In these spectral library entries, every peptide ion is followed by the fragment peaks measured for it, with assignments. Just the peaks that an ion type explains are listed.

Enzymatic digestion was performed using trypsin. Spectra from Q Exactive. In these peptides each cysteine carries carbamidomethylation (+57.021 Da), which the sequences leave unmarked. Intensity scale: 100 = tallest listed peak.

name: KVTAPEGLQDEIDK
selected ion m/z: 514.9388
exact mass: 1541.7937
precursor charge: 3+
mz;Relative intensity;label
129.103;100;y1-18
130.087;41;y1-17
147.113;60;y1
262.140;43;y2
284.124;9;int(PEG)
373.135;7;int(QDE)
375.224;10;y3
400.255;49;b4
619.293;37;y5
683.372;45;b7
730.325;35;y6-17
747.351;32;y6
Confidence in the match: very strong

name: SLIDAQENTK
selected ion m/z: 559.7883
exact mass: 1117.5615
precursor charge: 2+
mz;Relative intensity;label
84.045;3;imm. E-18
84.082;5;imm. K-17
86.097;95;imm. L/I
87.056;5;imm. N
101.072;8;imm. Q
129.102;6;y1-18
130.087;1;y1-17
147.113;4;y1
173.129;100;a2
183.113;4;b2-18
187.072;2;int(DA)
200.103;1;int(AQ)
201.124;52;b2
216.099;1;int(NT)
229.118;8;int(ID)
248.161;4;y2
258.108;1;int(QE)
314.207;2;b3
315.130;2;int(DAQ)
345.177;2;y3-17
362.204;9;y3
444.173;2;int(DAQE)
473.236;3;y4-18
491.246;6;y4
602.277;4;y5-17
619.305;4;y5
673.315;1;y6-17
690.342;19;y6
787.359;2;y7-18
805.370;31;y7
900.445;1;y8-18
918.454;16;y8
Confidence in the match: very strong

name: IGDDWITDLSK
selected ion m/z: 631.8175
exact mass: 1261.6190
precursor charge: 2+
mz;Relative intensity;label
88.040;6;imm. D
129.102;80;y1-18
130.086;27;y1-17
143.118;54;a2
147.113;45;y1
159.092;85;imm. W
171.113;65;b2
173.129;22;int(LS-28)
183.113;24;int(LS-18)
197.129;9;int(IT-18)
201.124;8;int(LS)
215.139;40;int(IT)
216.134;9;y2-18
217.083;6;int(TD)
229.118;8;int(DL)
234.145;63;y2
272.175;16;int(WI-28)
286.140;29;b3
288.083;15;int(GDD)
300.172;6;int(WI)
302.114;22;int(DW)
330.166;21;int(ITD)
347.229;42;y3
401.167;27;b4
417.141;7;int(DDW)
417.197;7;int(TDLS)
462.256;31;y4
474.162;22;int(GDDW)
559.252;18;a5
563.304;100;y5
587.246;23;b5
676.388;61;y6
862.469;31;y7
977.492;23;y8
1092.518;21;y9
1149.544;95;y10
Confidence in the match: very strong